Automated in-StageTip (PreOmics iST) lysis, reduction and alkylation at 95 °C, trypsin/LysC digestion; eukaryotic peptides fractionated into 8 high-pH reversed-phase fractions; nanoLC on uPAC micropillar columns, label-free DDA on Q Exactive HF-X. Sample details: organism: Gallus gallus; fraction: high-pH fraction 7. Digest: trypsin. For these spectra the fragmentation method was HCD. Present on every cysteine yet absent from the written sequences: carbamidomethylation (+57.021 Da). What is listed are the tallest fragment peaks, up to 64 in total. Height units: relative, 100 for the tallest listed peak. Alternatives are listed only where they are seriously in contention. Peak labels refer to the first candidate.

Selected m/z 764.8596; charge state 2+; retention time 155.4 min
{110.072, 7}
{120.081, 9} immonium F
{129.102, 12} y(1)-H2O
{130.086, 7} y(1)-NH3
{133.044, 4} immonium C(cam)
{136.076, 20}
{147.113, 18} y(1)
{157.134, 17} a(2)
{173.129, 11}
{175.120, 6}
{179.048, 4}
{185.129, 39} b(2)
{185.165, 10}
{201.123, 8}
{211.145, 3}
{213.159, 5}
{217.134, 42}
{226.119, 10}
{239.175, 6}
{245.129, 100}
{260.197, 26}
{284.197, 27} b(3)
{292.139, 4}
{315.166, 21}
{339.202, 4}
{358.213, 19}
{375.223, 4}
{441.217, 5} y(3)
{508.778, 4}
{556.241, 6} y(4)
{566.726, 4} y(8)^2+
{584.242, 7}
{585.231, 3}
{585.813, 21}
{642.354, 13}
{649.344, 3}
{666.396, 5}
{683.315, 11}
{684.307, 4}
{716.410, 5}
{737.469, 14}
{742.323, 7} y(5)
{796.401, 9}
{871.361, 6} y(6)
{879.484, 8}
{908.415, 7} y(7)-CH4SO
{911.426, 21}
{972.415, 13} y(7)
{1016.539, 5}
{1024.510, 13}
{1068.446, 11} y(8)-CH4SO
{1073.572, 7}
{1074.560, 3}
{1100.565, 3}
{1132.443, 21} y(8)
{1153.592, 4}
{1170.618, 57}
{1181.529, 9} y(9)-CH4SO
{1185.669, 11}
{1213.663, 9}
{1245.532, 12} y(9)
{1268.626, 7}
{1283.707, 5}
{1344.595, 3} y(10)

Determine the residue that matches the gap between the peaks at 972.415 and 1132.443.
gap=160.028; residue=cysteine (C) with carbamidomethylation; residue mass=160.031

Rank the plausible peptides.
ALVICTEWDM(+15.99)FK
Confidence in the match: 0.99

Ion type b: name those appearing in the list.
b2 and b3.

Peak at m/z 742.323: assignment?
m/z 742.323 is identified as y(5), representing the last 5 residues (WDMFK), charge 1+.